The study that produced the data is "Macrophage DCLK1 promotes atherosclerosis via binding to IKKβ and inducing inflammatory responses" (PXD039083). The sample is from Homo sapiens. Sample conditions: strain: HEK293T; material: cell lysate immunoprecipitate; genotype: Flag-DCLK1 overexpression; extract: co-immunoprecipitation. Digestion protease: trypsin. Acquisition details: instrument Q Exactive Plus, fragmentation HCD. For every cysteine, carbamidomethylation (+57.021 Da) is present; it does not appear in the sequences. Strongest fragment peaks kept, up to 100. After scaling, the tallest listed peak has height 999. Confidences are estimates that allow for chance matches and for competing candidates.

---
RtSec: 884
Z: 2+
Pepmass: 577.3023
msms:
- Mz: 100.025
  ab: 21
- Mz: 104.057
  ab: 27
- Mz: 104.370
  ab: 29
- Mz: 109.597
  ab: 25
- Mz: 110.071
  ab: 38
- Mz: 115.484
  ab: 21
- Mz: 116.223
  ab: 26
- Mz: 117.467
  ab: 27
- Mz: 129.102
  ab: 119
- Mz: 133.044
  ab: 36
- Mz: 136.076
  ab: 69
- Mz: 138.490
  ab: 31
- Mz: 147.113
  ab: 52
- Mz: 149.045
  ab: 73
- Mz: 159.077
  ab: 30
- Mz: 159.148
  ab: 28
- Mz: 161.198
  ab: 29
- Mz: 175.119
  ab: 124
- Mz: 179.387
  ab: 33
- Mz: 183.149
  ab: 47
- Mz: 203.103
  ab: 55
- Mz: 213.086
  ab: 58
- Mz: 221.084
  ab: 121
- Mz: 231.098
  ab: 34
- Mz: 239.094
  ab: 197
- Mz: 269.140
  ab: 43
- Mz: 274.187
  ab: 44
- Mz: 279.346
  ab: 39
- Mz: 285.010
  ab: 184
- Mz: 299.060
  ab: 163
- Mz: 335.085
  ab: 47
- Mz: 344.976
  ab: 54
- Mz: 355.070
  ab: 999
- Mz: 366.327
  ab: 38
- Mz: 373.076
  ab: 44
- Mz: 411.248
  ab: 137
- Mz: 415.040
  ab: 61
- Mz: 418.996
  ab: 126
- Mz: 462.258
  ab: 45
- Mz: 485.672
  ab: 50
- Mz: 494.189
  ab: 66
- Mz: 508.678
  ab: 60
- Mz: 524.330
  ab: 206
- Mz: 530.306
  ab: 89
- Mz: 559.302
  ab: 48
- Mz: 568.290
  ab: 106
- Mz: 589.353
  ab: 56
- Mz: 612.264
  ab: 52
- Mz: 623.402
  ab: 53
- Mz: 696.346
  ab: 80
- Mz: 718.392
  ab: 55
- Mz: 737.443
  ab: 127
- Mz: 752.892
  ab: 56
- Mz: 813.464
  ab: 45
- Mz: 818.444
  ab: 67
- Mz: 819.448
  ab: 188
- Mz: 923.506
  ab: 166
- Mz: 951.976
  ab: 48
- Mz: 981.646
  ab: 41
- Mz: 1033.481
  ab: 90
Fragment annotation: 110.07 (Imm-H), 175.12 (y1), 203.10 (a2), 213.09 (b2-H2O), 231.10 (b2), 274.19 (y2), 411.25 (y3), 462.26 (y8++), 524.33 (y4), 612.26 (b6-H2O), 623.40 (y5), 737.44 (y6), 923.51 (y8)
Candidate: ETGENVLHVR
Est. probability: 99%
Theoretical neutral mass: 1152.5887 Da | Explained intensity: 22% | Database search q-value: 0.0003 | Source protein: Bifunctional UDP-N-acetylglucosamine 2-epimerase/N-acetylmannosamine kinase (GNE, Q9Y223) | Location: 326-335 | Species: Homo sapiens | Stretches of unproven order: E1-T2, G3-E4